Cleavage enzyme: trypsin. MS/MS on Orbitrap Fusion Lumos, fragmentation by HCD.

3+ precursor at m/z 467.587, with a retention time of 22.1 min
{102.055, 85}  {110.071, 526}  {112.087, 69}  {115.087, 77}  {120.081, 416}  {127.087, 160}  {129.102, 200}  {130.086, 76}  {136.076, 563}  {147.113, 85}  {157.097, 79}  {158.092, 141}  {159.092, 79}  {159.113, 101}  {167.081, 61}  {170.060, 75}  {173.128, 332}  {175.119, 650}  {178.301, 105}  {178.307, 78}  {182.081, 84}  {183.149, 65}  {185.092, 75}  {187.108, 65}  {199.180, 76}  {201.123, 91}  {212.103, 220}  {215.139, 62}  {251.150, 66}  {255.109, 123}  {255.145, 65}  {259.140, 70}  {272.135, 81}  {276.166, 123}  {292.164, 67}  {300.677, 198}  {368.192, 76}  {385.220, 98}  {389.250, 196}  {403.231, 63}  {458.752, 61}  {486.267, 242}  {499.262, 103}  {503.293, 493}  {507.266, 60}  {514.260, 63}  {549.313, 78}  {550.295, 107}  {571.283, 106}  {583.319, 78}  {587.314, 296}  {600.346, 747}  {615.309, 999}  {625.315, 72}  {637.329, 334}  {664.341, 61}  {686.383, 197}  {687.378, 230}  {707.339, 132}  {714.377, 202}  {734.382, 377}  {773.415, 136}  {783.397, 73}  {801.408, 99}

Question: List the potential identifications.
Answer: DRLTEVSPNLTR
Confidence: almost certain

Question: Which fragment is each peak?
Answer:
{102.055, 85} [E immonium]  {110.071, 526} [none]  {112.087, 69} [R-NH3 immonium]  {115.087, 77} [none]  {120.081, 416} [none]  {127.087, 160} [none]  {129.102, 200} [none]  {130.086, 76} [none]  {136.076, 563} [none]  {147.113, 85} [none]  {157.097, 79} [internal SP-CO]  {158.092, 141} [y1-NH3]  {159.092, 79} [none]  {159.113, 101} [internal VS-CO]  {167.081, 61} [internal SP-H2O]  {170.060, 75} [none]  {173.128, 332} [none]  {175.119, 650} [y1]  {178.301, 105} [none]  {178.307, 78} [none]  {182.081, 84} [none]  {183.149, 65} [none]  {185.092, 75} [internal SP]  {187.108, 65} [internal VS]  {199.180, 76} [none]  {201.123, 91} [none]  {212.103, 220} [internal PN]  {215.139, 62} [internal LT]  {251.150, 66} [none]  {255.109, 123} [b2-NH3]  {255.145, 65} [none]  {259.140, 70} [y2-NH3]  {272.135, 81} [b2]  {276.166, 123} [y2]  {292.164, 67} [y5-NH3++]  {300.677, 198} [y5++]  {368.192, 76} [b3-NH3]  {385.220, 98} [b3]  {389.250, 196} [y3]  {403.231, 63} [none]  {458.752, 61} [none]  {486.267, 242} [b4]  {499.262, 103} [none]  {503.293, 493} [y4]  {507.266, 60} [none]  {514.260, 63} [none]  {549.313, 78} [none]  {550.295, 107} [none]  {571.283, 106} [none]  {583.319, 78} [y5-NH3]  {587.314, 296} [a5]  {600.346, 747} [y5]  {615.309, 999} [b5]  {625.315, 72} [none]  {637.329, 334} [none]  {664.341, 61} [none]  {686.383, 197} [a6]  {687.378, 230} [y6]  {707.339, 132} [none]  {714.377, 202} [b6]  {734.382, 377} [none]  {773.415, 136} [a7]  {783.397, 73} [b7-H2O]  {801.408, 99} [b7]

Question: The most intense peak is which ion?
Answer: The ion observed at m/z 615.309 is b5. It represents the first 5 residues (DRLTE), charge 1+.

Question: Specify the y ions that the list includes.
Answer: y1, y2, y3, y4, y5 and y6.

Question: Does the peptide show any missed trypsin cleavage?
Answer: 1 skipped, after R2.